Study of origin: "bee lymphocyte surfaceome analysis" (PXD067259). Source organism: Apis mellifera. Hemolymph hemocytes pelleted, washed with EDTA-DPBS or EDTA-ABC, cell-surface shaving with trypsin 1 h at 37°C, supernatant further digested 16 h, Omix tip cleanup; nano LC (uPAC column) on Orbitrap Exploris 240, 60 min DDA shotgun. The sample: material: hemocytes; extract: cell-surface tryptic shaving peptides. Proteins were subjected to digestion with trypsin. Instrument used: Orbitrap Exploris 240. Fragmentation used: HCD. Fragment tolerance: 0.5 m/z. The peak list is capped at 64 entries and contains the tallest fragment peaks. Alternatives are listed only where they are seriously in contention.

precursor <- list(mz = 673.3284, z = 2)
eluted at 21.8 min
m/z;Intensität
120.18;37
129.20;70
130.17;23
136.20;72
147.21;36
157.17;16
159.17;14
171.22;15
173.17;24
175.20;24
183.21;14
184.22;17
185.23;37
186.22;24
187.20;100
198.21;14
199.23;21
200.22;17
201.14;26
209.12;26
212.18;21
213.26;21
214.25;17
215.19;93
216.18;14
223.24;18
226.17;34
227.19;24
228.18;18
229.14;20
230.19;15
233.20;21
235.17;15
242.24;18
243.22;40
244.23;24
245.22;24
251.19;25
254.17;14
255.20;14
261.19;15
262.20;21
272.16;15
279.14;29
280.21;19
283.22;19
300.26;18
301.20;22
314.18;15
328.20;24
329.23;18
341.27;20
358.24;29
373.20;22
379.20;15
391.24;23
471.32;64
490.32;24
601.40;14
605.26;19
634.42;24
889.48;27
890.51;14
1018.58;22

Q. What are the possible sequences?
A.
1) DVIEGNIDVEDK - secure, 99%

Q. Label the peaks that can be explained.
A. 147.21 (y1) | 262.20 (y2) | 391.24 (y3) | 490.32 (y4) | 605.26 (y5) | 889.48 (y8) | 1018.58 (y9) | 215.19 (b2) | 328.20 (b3) | 129.20 (y1-H2O) | 245.22 (y2-NH3) | 373.20 (y3-H2O) | 187.20 (a2) | 300.26 (a3) | 890.51 (y8 iso1)